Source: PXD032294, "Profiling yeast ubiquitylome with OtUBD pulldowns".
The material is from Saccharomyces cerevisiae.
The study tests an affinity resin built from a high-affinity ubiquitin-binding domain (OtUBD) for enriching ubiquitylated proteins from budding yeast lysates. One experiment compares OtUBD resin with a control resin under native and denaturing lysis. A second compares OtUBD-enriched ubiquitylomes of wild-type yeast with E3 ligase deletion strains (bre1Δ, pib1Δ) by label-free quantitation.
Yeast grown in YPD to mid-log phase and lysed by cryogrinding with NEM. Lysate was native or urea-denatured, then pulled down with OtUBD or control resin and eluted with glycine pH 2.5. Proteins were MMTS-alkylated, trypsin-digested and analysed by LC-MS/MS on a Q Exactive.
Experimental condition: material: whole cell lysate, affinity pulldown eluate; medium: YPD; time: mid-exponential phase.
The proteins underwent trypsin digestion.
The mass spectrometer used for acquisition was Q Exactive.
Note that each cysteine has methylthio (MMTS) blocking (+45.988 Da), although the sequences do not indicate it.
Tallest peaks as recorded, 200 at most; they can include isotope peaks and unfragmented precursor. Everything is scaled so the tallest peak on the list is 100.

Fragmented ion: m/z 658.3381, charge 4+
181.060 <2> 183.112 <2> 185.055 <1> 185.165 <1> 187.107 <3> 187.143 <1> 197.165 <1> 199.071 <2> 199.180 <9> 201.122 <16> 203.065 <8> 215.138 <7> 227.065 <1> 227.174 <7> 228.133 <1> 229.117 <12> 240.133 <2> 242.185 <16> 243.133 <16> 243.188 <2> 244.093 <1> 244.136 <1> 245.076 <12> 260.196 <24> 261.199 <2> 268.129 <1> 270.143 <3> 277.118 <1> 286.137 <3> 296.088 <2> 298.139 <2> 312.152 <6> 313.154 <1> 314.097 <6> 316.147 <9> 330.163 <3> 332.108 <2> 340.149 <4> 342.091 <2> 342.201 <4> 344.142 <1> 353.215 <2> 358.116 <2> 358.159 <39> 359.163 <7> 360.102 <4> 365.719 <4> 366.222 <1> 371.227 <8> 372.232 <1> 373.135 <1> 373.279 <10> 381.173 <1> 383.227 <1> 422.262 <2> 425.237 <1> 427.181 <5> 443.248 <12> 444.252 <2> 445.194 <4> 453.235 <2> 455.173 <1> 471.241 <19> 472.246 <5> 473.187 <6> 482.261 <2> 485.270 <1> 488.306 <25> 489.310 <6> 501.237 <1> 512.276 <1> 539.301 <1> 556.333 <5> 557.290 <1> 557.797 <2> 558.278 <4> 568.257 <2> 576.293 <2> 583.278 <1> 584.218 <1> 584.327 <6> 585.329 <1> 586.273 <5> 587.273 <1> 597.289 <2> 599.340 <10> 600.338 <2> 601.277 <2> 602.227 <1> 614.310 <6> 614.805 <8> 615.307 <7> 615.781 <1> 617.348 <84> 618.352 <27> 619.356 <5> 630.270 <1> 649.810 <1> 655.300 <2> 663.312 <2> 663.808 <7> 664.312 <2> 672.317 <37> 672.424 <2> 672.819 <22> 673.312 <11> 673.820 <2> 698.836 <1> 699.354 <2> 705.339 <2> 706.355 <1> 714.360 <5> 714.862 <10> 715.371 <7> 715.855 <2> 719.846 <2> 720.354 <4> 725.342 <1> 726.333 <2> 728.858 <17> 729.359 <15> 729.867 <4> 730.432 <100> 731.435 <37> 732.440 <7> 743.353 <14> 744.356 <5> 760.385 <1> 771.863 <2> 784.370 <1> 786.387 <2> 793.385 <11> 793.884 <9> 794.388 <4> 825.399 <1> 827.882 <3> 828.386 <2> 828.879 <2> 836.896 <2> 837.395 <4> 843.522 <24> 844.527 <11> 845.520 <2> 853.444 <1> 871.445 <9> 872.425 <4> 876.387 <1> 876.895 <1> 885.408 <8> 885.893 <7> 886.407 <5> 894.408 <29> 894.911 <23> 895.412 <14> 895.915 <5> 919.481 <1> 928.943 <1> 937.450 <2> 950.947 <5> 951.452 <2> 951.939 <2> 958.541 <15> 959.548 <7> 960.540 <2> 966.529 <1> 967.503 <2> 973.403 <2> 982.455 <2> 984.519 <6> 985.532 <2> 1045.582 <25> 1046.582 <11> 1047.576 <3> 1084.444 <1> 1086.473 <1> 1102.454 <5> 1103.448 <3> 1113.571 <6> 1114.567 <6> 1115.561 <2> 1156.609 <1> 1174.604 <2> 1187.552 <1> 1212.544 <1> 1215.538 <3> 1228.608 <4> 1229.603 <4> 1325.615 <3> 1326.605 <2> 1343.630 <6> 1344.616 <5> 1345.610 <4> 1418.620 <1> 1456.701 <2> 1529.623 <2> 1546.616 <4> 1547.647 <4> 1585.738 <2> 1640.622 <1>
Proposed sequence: LKENEEKLEDDLESDLLEDIIK [firm, 99%]
PTMs: none; Formula: C113H188N26O45; Theoretical neutral mass: 2629.3222 Da; Protein: N-terminal acetyltransferase A complex catalytic subunit ARD1 (ARD1, P07347); Position in protein: 209-230; Order not shown by the fragments: L1-K2, L8-E9, I21-K22
Matched peaks: [(185.06, "int. SD-H2O"), (187.14, "y3++"), (199.18, "int. LL-CO"), (201.12, "int. DL-CO"), (203.07, "int. SD"), (215.14, "int. LE-CO"), (227.07, "int. ED-H2O"), (227.17, "int. LL"), (229.12, "int. DL"), (242.19, "b2"), (243.13, "int. LE"), (243.19, "b2 isotope"), (244.09, "int. EN"), (244.14, "int. LE isotope"), (245.08, "int. ED"), (260.20, "y2"), (261.20, "y2 isotope"), (298.14, "int. SDL-H2O"), (312.15, "int. LES-H2O"), (313.15, "int. LES-H2O isotope"), (314.10, "int. ESD-H2O"), (316.15, "int. SDL"), (330.16, "int. LES"), (332.11, "int. ESD"), (340.15, "int. LED-H2O"), (342.09, "int. EDD-H2O"), (342.20, "int. DLL"), (344.14, "int. DDL"), (353.22, "b3-H2O"), (358.16, "int. LED"), (359.16, "int. LED isotope"), (360.10, "int. EDD"), (365.72, "y6++"), (366.22, "y6++ isotope"), (371.23, "b3"), (372.23, "b3 isotope"), (373.14, "int. ENE"), (373.28, "y3"), (422.26, "y7++"), (445.19, "int. DLES"), (471.24, "int. DLLE"), (472.25, "int. DLLE isotope"), (473.19, "int. LEDD"), (485.27, "b4"), (488.31, "y4"), (489.31, "y4 isotope"), (557.29, "b9++"), (557.80, "b9++ isotope"), (597.29, "b5-NH3"), (599.34, "y5-H2O"), (614.31, "b5"), (614.81, "b10++"), (615.31, "b10++ isotope"), (617.35, "y5"), (618.35, "y5 isotope"), (619.36, "y5 2nd isotope"), (663.31, "b11-H2O++"), (663.81, "b11-NH3++"), (664.31, "b11-NH3++ isotope"), (672.32, "b11++"), (672.82, "b11++ isotope"), (719.85, "b12-H2O++"), (720.35, "b12-NH3++"), (725.34, "b6-H2O"), (726.33, "b6-NH3"), (728.86, "b12++"), (729.36, "b12++ isotope"), (729.87, "b12++ 2nd isotope"), (730.43, "y6"), (731.44, "y6 isotope"), (732.44, "y6 2nd isotope"), (743.35, "b6"), (744.36, "b6 isotope"), (784.37, "b13-H2O++"), (793.39, "b13++"), (793.88, "b13++ isotope"), (794.39, "b13++ 2nd isotope"), (827.88, "b14-H2O++"), (828.39, "b14-H2O++ isotope"), (836.90, "b14++"), (837.40, "b14++ isotope"), (843.52, "y7"), (844.53, "y7 isotope"), (853.44, "b7-H2O"), (871.45, "b7"), (885.41, "b15-H2O++"), (885.89, "b15-NH3++"), (894.41, "b15++"), (894.91, "b15++ isotope"), (895.41, "b15++ 2nd isotope"), (895.92, "b15++ 3rd isotope"), (950.95, "b16++"), (951.45, "b16++ isotope"), (958.54, "y8"), (959.55, "y8 isotope"), (966.53, "b8-H2O"), (967.50, "b8-NH3"), (1045.58, "y9"), (1046.58, "y9 isotope"), (1113.57, "b9"), (1114.57, "b9 isotope"), (1115.56, "b9 2nd isotope"), (1156.61, "y10-H2O"), (1174.60, "y10"), (1228.61, "b10"), (1229.60, "b10 isotope"), (1325.62, "b11-H2O"), (1343.63, "b11"), (1456.70, "b12"), (1585.74, "b13")]